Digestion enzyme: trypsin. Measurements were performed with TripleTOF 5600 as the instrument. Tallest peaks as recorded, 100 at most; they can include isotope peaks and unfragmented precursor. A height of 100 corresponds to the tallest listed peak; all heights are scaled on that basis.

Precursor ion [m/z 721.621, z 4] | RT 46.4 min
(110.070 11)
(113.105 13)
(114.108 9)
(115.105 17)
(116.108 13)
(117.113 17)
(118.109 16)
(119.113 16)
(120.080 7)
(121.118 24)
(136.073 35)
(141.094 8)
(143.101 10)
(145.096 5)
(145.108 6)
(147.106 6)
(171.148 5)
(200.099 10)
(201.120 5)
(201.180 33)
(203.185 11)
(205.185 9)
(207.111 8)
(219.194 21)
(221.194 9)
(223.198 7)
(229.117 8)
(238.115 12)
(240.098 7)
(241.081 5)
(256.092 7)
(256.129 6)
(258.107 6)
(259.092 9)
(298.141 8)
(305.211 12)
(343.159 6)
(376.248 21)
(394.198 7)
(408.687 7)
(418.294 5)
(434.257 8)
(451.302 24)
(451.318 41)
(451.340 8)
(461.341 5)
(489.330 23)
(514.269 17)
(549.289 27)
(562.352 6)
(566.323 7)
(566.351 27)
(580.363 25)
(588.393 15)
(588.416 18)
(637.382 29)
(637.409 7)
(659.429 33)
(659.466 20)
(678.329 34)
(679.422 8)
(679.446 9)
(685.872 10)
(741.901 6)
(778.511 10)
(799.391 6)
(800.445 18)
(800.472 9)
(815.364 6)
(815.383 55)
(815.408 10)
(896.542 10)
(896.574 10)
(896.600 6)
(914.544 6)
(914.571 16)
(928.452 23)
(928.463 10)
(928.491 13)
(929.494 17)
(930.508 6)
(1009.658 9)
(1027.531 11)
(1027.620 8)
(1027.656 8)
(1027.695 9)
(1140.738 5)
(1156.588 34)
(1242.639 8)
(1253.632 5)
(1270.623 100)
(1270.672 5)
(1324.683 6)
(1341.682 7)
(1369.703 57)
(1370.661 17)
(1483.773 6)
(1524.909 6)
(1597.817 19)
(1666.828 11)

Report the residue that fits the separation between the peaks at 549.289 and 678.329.
That is a gap of 129.040, so it matches glutamate (E) (residue mass 129.043).

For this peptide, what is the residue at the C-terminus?
That is lysine (K).

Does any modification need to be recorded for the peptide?
Yes. Present: an iTRAQ 8-plex tag on the N-terminus and an iTRAQ 8-plex tag on K20.

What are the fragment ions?
110.070 = imm(H); 113.105 = reporter; 114.108 = reporter; 115.105 = reporter; 116.108 = reporter; 117.113 = reporter; 118.109 = reporter; 119.113 = reporter; 121.118 = reporter; 136.073 = imm(Y); 229.117 = int VE; 240.098 = int QE-H2O; 258.107 = int QE; 305.211 = cleaved tag; 434.257 = b1; 451.318 = y1; 514.269 = b6++; 549.289 = b2; 566.351 = y2; 637.382 = y3; 678.329 = b3; 741.901 = b10++; 799.391 = b11++; 800.445 = y4; 815.383 = b4; 928.463 = b5; 929.494 = y5; 1027.531 = b6; 1156.588 = b7; 1270.623 = b8; 1369.703 = b9; 1597.817 = b11; 1666.828 = b12-H2O

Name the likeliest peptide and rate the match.
(itraq8)-EDEHLVENVLDSAAQEYADK(itraq8)
Posterior probability: 99%
Not ruled out: none

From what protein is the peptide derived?
V-type proton ATPase subunit E (Ahy_A03g012779, A0A445DU44), residues 137 to 156; it is shared, with other genes numbering 1.